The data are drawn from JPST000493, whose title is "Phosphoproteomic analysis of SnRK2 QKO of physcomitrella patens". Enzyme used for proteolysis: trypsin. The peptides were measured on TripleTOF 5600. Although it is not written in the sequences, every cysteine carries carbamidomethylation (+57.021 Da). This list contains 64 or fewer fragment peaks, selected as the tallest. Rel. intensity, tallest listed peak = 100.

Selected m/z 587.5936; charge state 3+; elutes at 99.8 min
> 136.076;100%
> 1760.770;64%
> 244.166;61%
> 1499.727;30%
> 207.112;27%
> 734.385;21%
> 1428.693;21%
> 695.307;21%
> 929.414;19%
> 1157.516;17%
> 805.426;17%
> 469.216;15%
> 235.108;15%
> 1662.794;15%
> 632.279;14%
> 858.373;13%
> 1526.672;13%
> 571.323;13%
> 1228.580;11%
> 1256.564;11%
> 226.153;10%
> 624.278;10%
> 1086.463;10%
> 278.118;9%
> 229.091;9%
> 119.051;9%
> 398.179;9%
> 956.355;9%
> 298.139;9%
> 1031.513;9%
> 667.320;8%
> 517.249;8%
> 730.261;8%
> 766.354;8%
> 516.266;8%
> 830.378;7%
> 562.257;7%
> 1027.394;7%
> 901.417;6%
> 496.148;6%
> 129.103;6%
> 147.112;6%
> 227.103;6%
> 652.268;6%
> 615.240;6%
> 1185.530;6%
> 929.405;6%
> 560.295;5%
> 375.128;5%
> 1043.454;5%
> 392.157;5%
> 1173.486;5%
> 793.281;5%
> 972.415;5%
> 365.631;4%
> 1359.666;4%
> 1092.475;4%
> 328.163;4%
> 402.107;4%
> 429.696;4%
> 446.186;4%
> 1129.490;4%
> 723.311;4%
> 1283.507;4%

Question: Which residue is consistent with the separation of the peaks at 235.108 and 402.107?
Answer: Peak-to-peak difference 166.999; matches serine (S) with phosphorylation, residue mass 166.998.

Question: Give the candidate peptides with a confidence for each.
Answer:
1. YAS(ph)GRDPEAYNNVPK | 0.99

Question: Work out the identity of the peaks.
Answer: 136.076 -> imm(Y), 1760.770 -> precursor, 244.166 -> y2, 1499.727 -> y14-H3PO4, 207.112 -> a2, 734.385 -> y6, 1428.693 -> y13-H3PO4, 929.414 -> b9-H3PO4, 805.426 -> y7, 235.108 -> b2, 632.279 -> b6-H3PO4, 858.373 -> b8-H3PO4, 1526.672 -> y13, 571.323 -> y5, 226.153 -> y2-H2O, 956.355 -> b8, 298.139 -> int. PEA, 1031.513 -> y9, 517.249 -> b5-H3PO4, 730.261 -> b6, 516.266 -> y9 2+, 1027.394 -> b9, 129.103 -> y1-H2O, 147.112 -> y1, 227.103 -> int. PE, 615.240 -> b5, 392.157 -> int. YNN, 365.631 -> b6 2+, 1359.666 -> y12, 1092.475 -> b10-H3PO4, 328.163 -> int. NNV, 402.107 -> b3, 429.696 -> b8-H3PO4 2+

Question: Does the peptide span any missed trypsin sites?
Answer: The number of missed sites is 1: after R5.